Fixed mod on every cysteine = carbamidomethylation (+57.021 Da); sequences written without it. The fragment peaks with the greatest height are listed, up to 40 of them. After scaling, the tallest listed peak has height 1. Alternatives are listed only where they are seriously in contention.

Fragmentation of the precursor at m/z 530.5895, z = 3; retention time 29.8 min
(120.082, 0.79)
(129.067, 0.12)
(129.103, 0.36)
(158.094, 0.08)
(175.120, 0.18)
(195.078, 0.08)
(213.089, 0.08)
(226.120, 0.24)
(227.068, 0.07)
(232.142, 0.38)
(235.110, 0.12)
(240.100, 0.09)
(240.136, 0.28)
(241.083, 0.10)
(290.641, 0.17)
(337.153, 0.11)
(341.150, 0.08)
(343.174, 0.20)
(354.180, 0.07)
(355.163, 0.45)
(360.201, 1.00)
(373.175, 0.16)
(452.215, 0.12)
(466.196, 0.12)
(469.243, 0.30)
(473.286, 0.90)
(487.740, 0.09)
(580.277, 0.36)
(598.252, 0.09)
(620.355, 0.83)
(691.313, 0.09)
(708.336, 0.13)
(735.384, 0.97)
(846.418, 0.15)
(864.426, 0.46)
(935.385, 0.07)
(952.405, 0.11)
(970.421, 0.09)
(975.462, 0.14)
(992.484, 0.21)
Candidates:
  EKDPQQEDFLQGR, 99%
Modified residues: none; Molecular formula: C67H104N20O25; Matched intensity: 87%; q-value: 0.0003; Source protein: Protein purity of essence (LOC113494523, A0A7E5VK81); Location: 4426-4438; Species: Trichoplusia ni; Specificity: one end was not made by the enzyme; Order not shown by the fragments: E1-D3, P4-Q5
Fragment assignments:
175.120 → y1
232.142 → y2
360.201 → y3
473.286 → y4
620.355 → y5
735.384 → y6
864.426 → y7
992.484 → y8
373.175 → b3
970.421 → b8
708.336 → b12(2+)
158.094 → y1-NH3
343.174 → y3-NH3
846.418 → y7-H2O
975.462 → y8-NH3
487.740 → y8-H2O(2+)
240.136 → b2-H2O
355.163 → b3-H2O
452.215 → b4-H2O
580.277 → b5-H2O
290.641 → b5-H2O(2+)
952.405 → b8-H2O
213.089 → DP internal
226.120 → PQ internal
341.150 → DPQ internal
354.180 → PQQ internal
469.243 → KDPQ internal
598.252 → PQQED internal
120.082 → F immonium

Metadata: This sample is of Trichoplusia ni origin. The sample: strain: High Five cells; material: purified recombinant human UBR4/KCMF1/CALM1 complex with copurified insect proteins; extract: HisTrap affinity and size-exclusion purification. Digestion: trypsin. Instrument = Orbitrap Exploris 480; fragmentation = HCD.